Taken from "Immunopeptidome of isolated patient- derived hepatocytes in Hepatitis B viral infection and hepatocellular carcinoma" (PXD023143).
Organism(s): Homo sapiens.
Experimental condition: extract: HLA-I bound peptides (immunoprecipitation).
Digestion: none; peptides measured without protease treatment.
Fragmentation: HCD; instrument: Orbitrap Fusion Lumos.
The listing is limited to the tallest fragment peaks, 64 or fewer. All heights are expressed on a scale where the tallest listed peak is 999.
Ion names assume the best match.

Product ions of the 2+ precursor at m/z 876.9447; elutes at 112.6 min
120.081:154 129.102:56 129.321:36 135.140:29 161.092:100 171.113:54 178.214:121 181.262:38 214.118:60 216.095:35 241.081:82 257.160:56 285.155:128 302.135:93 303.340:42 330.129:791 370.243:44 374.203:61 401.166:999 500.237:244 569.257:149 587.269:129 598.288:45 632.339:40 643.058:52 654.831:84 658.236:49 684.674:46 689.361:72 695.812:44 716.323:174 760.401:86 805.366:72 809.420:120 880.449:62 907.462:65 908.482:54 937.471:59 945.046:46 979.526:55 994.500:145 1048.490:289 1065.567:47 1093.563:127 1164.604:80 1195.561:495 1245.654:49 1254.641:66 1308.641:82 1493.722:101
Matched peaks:
b4: 401.17
b3: 330.13
b11: 1195.56
b10: 1048.49
b5: 500.24
b7-18: 716.32
imm(F): 120.08
b6-18: 569.26
b6: 587.27
internal AGGV: 285.16
b15: 1493.72
y2: 161.09
a3: 302.14
b12^2+: 654.83
b2-18: 241.08
b12: 1308.64
b8: 805.37
y5: 374.20
internal GGV: 214.12
internal AV: 171.11
b11^2+: 598.29
Peptide call: (ac)-TDAAVSFAKDFLAGGVAA
ID confidence: firm
Modifications: acetylation on the N-terminus; Molecular formula: C79H121N19O26; Monoisotopic mass: 1751.8730 Da; Intensity explained: 71%